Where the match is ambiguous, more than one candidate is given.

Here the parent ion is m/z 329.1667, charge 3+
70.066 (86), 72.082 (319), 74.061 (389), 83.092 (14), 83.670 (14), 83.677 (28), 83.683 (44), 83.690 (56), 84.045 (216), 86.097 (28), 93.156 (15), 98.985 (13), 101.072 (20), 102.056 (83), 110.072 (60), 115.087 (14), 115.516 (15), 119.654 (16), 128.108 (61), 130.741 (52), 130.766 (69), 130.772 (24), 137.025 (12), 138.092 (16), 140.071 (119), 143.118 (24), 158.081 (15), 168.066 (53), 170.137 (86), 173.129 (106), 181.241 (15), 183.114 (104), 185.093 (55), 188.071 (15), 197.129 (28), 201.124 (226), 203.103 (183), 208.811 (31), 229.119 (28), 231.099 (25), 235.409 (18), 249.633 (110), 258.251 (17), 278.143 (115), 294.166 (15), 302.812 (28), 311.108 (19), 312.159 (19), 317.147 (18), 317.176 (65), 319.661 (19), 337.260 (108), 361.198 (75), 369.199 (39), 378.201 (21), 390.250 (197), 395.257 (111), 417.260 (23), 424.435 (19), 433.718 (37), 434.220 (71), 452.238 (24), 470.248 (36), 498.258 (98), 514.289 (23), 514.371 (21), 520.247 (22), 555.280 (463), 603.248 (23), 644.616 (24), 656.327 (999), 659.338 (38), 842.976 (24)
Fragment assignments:
656.327	y5
555.280	y4
74.061	a1
72.082	imm(V)
201.124	internal VT
84.045	imm(E-H2O)
203.103	a2
278.143	y4++
249.633	y3++
173.129	internal VT-CO
183.114	internal VT-H2O
498.258	y3
102.056	imm(E)
361.198	y2
110.072	imm(H)
369.199	y6-H2O++
433.718	y7-H2O++
229.119	internal EV
231.099	b2
452.238	internal TGHR
378.201	y6++
319.661	y5-H2O++
312.159	b3-H2O
294.166	internal HR
Possible sequences: {"TEVTGHRW": 0.99}
Modifications: none
Molecular formula: C43H64N14O13
Calculated mass: 984.4777 Da
Precursor error: +0.5 ppm
Explained intensity: 66%
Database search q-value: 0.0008
Protein match: Basigin (BSG, P35613)
Species: Homo sapiens

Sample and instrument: The specimen is from Homo sapiens. Sample details: material: lung tumor tissue; clinical group: non-small cell lung carcinoma; extract: MHC class I immunoprecipitation (W6/32), eluted peptides. Protease treatment was omitted before the peptides were measured. The instrument in this experiment was orbitrap.